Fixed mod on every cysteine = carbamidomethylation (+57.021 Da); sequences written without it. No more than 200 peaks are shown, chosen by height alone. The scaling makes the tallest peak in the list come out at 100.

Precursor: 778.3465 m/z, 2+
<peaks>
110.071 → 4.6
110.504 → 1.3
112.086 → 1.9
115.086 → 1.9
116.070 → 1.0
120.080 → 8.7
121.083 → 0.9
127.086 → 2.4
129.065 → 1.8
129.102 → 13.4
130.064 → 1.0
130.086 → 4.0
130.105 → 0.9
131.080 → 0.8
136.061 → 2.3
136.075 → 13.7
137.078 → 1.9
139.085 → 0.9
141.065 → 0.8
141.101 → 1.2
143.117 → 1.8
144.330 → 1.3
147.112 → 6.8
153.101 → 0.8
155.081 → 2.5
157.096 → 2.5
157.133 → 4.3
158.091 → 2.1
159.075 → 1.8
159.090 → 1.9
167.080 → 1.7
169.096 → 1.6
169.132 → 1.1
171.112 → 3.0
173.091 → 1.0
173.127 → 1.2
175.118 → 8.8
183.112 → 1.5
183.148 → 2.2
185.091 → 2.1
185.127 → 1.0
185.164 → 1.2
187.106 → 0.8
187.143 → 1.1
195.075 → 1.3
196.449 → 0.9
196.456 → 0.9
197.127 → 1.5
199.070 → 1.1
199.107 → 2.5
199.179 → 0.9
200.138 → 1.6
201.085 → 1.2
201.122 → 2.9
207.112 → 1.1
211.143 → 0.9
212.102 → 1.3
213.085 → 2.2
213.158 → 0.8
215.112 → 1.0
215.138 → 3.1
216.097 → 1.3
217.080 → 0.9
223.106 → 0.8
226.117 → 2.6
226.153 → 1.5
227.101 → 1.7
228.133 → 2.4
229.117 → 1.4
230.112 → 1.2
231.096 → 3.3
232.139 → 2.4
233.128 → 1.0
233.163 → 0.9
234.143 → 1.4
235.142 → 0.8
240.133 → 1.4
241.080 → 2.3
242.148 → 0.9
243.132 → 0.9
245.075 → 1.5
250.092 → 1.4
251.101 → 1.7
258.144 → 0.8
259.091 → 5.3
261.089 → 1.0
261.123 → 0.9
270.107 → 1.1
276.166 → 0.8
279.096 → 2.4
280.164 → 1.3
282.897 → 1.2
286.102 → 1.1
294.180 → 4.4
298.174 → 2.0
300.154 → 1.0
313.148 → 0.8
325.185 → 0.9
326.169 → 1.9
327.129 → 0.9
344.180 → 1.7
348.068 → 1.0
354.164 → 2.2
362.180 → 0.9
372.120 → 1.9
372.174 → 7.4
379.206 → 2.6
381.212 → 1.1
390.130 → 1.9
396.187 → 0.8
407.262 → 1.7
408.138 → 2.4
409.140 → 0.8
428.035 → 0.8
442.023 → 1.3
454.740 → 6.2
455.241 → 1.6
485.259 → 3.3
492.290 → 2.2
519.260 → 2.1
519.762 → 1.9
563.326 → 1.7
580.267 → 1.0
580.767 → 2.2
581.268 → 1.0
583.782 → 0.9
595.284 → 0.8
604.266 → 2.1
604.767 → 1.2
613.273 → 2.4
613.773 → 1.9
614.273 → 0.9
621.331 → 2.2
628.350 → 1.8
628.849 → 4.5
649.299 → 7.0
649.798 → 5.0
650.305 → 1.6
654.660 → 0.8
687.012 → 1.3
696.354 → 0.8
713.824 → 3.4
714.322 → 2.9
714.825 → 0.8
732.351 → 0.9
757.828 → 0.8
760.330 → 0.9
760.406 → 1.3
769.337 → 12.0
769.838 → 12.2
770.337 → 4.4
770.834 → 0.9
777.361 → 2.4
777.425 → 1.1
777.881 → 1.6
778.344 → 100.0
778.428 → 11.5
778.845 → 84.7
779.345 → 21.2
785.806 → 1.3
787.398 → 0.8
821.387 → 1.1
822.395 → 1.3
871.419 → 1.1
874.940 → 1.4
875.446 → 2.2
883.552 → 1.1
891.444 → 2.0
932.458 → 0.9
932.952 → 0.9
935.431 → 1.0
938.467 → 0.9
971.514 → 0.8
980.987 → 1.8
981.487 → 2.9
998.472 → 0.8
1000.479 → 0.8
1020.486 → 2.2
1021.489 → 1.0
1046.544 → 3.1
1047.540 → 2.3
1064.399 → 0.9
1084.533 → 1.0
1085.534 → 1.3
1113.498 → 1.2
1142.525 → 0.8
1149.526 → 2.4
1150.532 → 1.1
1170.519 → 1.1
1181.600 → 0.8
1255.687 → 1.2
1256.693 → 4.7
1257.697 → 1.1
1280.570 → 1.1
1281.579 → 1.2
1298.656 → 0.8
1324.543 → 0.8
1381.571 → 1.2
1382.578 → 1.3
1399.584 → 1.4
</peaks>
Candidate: EEMEEMREIFGR
How sure: 99%
Error: -1.4 ppm; Bond coverage: 10 of 11; Residues the ladder does not order: M6-R7
Peak annotations:
* 175.118 = y1
* 232.139 = y2
* 379.206 = y3
* 492.290 = y4
* 621.331 = y5
* 454.740 = y7(2+)
* 519.260 = y8(2+)
* 583.782 = y9(2+)
* 649.299 = y10(2+)
* 713.824 = y11(2+)
* 259.091 = b2
* 390.130 = b3
* 1064.399 = b8
* 1324.543 = b10
* 1381.571 = b11
* 158.091 = y1-17
* 215.112 = y2-17
* 362.180 = y3-17
* 760.406 = y6-17
* 891.444 = y7-17
* 1020.486 = y8-17
* 1149.526 = y9-17
* 1280.570 = y10-17
* 241.080 = b2-18
* 372.120 = b3-18
* 231.096 = a2
* 769.337 = parent-18(2+)
* 778.344 = parent(2+)
* 112.086 = imm(R-17)
* 120.080 = imm(F)
* 121.083 = imm(F)+i
* 455.241 = y7(2+)+i
* 519.762 = y8(2+)+i
* 649.798 = y10(2+)+i
* 650.305 = y10(2+)+2i
* 714.322 = y11(2+)+i
* 714.825 = y11(2+)+2i
* 769.838 = parent-18(2+)+i
* 770.337 = parent-18(2+)+2i
* 770.834 = parent-18(2+)+3i
* 778.845 = parent(2+)+i
* 779.345 = parent(2+)+2i
* 1021.489 = y8-17+i
* 1150.532 = y9-17+i
* 1281.579 = y10-17+i
* 1382.578 = b11+i

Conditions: The analysed material came from Sparus aurata. Sample details: material: skin mucus; treatment: hypoxia. The protease used was trypsin. Spectra from Q Exactive.